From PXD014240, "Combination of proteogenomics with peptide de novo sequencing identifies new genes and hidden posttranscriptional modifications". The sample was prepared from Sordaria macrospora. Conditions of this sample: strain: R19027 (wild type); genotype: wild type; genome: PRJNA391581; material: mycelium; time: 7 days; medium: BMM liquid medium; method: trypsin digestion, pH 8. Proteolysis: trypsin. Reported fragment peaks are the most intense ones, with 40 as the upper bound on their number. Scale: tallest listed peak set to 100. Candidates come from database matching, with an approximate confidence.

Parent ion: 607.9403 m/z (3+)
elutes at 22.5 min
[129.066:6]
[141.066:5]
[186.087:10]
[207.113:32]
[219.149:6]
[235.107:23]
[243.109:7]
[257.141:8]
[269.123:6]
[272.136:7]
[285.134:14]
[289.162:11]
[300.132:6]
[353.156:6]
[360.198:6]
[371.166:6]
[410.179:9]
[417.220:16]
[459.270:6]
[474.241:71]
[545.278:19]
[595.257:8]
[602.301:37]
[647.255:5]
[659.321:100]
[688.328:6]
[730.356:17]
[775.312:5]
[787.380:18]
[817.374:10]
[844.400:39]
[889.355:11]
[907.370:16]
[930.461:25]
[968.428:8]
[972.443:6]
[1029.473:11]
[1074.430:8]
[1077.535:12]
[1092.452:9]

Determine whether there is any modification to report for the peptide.
Negative.

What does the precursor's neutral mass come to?
Taking the proton mass 1.00728 off the m/z and then multiplying by 3 gives 1820.799 Da.

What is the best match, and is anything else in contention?
SFMGGGGAGAGGAGGAGGAGGAGGR
Confidence in the match: 99%

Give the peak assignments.
- 129.066: internal GA
- 186.087: internal GGA
- 207.113: a2
- 235.107: b2
- 243.109: internal GGGA
- 272.136: y3-NH3
- 289.162: y3
- 360.198: y4
- 417.220: y5
- 474.241: y6
- 545.278: y7
- 602.301: y8
- 647.255: b8-H2O
- 659.321: y9
- 730.356: y10
- 775.312: b10-H2O
- 787.380: y11
- 844.400: y12
- 889.355: b12-H2O
- 907.370: b12
- 1029.473: y15
- 1092.452: b15
Another precursor seems to contribute: HFIEGGDLGNR, 2+, precursor 607.80. Ions: b2 285.134, y4 459.270, y8 817.374, y9 930.461, y10 1077.535